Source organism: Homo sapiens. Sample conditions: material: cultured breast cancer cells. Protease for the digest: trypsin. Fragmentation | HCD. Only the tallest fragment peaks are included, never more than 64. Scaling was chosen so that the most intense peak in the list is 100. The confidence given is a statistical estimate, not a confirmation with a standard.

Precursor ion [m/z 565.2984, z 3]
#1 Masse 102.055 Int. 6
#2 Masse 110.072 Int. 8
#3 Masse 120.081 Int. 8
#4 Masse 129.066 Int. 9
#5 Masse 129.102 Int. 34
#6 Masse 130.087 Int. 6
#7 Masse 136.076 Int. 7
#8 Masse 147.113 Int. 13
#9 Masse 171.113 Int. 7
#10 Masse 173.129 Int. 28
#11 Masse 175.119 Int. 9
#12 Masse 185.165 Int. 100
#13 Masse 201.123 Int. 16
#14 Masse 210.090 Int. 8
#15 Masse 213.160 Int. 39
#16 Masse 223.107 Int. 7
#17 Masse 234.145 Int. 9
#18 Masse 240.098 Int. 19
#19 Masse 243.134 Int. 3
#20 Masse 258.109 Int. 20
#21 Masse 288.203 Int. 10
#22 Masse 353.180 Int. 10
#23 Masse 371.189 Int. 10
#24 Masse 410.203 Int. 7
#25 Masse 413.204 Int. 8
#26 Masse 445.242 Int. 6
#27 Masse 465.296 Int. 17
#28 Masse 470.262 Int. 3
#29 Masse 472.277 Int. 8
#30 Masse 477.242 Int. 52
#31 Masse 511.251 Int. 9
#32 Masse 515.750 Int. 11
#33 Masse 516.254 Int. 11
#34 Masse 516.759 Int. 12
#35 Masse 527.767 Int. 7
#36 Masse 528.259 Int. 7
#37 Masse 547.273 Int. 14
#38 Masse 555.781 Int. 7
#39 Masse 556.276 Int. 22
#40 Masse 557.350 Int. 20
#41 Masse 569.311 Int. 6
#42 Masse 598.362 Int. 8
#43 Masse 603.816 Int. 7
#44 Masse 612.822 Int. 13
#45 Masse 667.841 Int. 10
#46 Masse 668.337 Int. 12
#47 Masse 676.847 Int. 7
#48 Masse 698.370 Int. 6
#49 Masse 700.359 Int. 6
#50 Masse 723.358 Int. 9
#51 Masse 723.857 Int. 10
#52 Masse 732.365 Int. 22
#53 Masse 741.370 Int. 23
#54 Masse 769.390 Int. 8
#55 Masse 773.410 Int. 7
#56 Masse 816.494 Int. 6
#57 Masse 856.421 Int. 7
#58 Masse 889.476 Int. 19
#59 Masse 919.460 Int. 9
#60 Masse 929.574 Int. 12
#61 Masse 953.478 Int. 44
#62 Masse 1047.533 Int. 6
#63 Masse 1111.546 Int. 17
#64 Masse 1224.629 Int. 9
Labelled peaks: 102.055 [imm. E], 120.081 [imm. F], 129.102 [y1-H2O], 130.087 [y1-NH3], 147.113 [y1], 171.113 [internal LG], 185.165 [a2], 213.160 [b2], 240.098 [internal EQ-H2O], 243.134 [internal IE], 258.109 [internal EQ], 445.242 [y8-CH4SO²⁺], 470.262 [b4], 477.242 [y8²⁺], 527.767 [y9²⁺], 547.273 [y10-H2O²⁺], 556.276 [y10²⁺], 569.311 [y4], 603.816 [y11-H2O²⁺], 612.822 [y11²⁺], 667.841 [y12-H2O²⁺], 668.337 [y12-NH3²⁺], 676.847 [y12²⁺], 732.365 [y13-H2O²⁺], 741.370 [y13²⁺], 769.390 [y6], 856.421 [y7], 889.476 [y8-CH4SO], 953.478 [y8], 1111.546 [y10], 1224.629 [y11]
Match: VIEQLGTPSAEFM(+15.99)KK
Confidence in the match: high, 99%
Modified residues: oxidation on M13 | Chemical formula: C75H124N18O24S | Calculated mass: 1692.8757 Da | Precursor error: -1.3 ppm | Intensity explained: 63% | Cleavages seen: 10 of 14 | Organism: Homo sapiens | Order not shown by the fragments: V1-I2, A10-E11, F12-K14